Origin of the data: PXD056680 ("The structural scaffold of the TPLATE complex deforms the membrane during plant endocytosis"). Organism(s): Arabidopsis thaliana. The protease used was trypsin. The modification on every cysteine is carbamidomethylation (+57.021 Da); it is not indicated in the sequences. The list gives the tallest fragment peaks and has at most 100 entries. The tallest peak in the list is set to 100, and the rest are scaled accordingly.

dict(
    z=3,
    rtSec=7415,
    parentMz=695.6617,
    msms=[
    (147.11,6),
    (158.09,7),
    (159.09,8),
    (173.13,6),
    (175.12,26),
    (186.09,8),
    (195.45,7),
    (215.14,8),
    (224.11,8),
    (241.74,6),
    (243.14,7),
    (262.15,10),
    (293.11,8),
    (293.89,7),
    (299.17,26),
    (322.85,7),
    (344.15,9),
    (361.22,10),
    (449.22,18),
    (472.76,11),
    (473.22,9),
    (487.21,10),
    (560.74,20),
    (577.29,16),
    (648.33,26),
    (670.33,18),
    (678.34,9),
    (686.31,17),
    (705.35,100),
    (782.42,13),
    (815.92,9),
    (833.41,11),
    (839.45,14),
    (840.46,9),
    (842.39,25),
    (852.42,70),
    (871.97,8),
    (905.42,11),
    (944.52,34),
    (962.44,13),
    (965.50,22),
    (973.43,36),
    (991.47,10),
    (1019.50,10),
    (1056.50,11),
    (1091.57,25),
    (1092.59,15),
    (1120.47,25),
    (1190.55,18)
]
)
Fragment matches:
175.12	y1
262.15	y2
361.22	y3
577.29	y5
648.33	y6
705.35	y7
852.42	y8
965.50	y9
686.31	b6
842.39	b8
973.43	b9
487.21	b9^2+
1120.47	b10
560.74	b10^2+
158.09	y1-17
159.09	W immonium
Ranking:
* TWHGGFVGMM[Oxidation]IFGASEVSR	highly likely, 95%
PTMs: oxidation on M10
Formula: C93H137N25O26S2
Calculated monoisotopic mass: 2083.9608 Da
Explained intensity: 52%
Measured neutral mass: 2083.963 Da
Order not fixed by the main ion series: T1-F6, V7-G8, S15-E16